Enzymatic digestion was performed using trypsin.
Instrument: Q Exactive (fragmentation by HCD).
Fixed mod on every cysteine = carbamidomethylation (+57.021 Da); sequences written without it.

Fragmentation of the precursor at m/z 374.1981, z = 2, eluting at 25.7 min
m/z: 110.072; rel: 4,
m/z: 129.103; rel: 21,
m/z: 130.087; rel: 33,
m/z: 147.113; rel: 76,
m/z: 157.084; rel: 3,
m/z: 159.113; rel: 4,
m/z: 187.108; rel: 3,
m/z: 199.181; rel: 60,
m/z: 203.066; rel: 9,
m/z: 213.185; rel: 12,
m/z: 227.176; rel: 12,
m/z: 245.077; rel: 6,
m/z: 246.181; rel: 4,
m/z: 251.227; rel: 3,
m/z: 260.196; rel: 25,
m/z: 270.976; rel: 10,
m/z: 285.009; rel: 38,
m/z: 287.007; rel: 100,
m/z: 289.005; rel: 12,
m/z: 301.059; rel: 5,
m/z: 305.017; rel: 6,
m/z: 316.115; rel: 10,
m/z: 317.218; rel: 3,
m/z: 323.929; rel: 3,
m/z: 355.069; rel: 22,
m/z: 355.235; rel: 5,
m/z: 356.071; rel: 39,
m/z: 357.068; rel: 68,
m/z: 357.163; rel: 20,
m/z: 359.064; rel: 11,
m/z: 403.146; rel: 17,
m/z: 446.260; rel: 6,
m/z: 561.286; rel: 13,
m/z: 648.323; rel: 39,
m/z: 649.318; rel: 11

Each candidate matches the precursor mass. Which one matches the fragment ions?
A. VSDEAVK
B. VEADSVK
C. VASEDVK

VSDEAVK, candidate A.

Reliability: 0.99
Peak labels: 147.113: y(1), 246.181: y(2), 317.218: y(3), 446.260: y(4), 561.286: y(5), 648.323: y(6), 187.108: b(2), 129.103: y(1)-H2O, 130.087: y(1)-NH3, 159.113: a(2), 316.115: internal DEA, 403.146: internal SDEA